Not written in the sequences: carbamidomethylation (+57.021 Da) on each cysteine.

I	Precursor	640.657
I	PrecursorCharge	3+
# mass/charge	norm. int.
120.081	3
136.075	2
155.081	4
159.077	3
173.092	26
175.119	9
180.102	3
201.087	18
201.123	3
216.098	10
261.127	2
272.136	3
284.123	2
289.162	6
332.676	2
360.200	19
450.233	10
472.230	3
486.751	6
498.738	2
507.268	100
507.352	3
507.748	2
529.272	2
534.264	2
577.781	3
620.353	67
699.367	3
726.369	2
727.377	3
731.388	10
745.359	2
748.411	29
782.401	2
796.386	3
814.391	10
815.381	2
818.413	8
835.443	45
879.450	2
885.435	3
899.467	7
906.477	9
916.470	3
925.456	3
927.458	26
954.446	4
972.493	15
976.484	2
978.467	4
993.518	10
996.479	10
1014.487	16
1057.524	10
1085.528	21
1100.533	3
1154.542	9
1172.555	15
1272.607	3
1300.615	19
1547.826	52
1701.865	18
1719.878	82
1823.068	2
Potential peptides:
  AEGDLRDGLSASQIFANR, 0.99
Chemical formula: C80H130N26O29; Bonds covered: 11 of 17; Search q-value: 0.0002; Source protein: Inosine-5'-monophosphate dehydrogenase (LOC113508532, A0A7E5X472); Organism: Trichoplusia ni
Ions assigned: immonium F (120.081), internal SA (159.077), a2 (173.092), y1 (175.119), b2 (201.087), internal LS (201.123), internal SQ (216.098), y2-NH3 (272.136), y2 (289.162), y3 (360.200), b10-H2O++ (498.738), y4 (507.268), b10++ (507.748), b11-H2O++ (534.264), b12-H2O++ (577.781), y5 (620.353), y6-NH3 (731.388), y6 (748.411), y7-NH3 (818.413), y7 (835.443), y8 (906.477), b9 (927.458), y9-NH3 (976.484), y9 (993.518), b10-H2O (996.479), b10 (1014.487), a11 (1057.524), b11 (1085.528), b12-H2O (1154.542), b12 (1172.555), b13 (1300.615), y14 (1547.826), y16-H2O (1701.865), y16 (1719.878)

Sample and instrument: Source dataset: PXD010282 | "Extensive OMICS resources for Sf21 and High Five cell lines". Species listed for the study: Spodoptera frugiperda and Trichoplusia ni. Recorded for this sample: strain: High Five; material: cells; extract: tryptic peptides, high pH reversed-phase prefractionated; method: MaxQuant Andromeda peak list, HCD FTMS. Digestion: trypsin. Charge deconvolution was applied to those fragments whose charge was readable.